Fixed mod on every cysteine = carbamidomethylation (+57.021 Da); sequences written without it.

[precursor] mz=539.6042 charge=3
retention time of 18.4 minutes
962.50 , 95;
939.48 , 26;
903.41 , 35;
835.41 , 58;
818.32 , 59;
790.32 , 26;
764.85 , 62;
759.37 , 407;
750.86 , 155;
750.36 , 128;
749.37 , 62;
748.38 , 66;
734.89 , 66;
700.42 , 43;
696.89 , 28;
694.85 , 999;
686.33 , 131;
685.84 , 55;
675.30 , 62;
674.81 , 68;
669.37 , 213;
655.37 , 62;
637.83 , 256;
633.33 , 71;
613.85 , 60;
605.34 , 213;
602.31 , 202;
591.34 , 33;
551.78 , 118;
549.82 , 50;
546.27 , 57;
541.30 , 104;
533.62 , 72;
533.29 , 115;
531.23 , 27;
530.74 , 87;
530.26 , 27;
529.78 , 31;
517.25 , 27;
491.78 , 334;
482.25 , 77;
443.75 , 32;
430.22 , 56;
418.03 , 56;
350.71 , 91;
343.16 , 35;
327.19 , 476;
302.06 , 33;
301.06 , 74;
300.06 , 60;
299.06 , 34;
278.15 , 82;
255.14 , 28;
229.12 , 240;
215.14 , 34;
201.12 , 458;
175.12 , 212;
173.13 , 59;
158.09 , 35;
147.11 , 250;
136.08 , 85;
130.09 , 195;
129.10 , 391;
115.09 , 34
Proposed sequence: VENATSEADRQQLR (99%)
Modified residues: none
Elemental formula: C64H109N23O26
Mass error: -0.4 ppm
Intensity explained: 45%
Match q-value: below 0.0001
Protein match: GMP synthase (glutamine-hydrolyzing) (A0A7M7QSJ6)
Protein positions: 523-536
Species: Nasonia vitripennis
Order taken from the database: S6-E7, A8-D9, R10-L13
What each peak is: 158.09 y1-NH3, 175.12 y1, 201.12 a2, 229.12 b2, 343.16 b3, 350.71 y5^2+, 443.75 y7^2+, 551.78 y9^2+, 602.31 y10^2+, 637.83 y11^2+, 685.84 y12-H2O^2+, 686.33 y12-NH3^2+, 694.85 y12^2+, 700.42 y5, 750.36 y13-H2O^2+, 750.86 y13-NH3^2+, 759.37 y13^2+

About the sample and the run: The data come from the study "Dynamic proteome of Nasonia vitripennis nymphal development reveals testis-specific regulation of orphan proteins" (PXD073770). The sample comes from Nasonia vitripennis. The digesting enzyme was trypsin. MS/MS acquired on Q Exactive HF.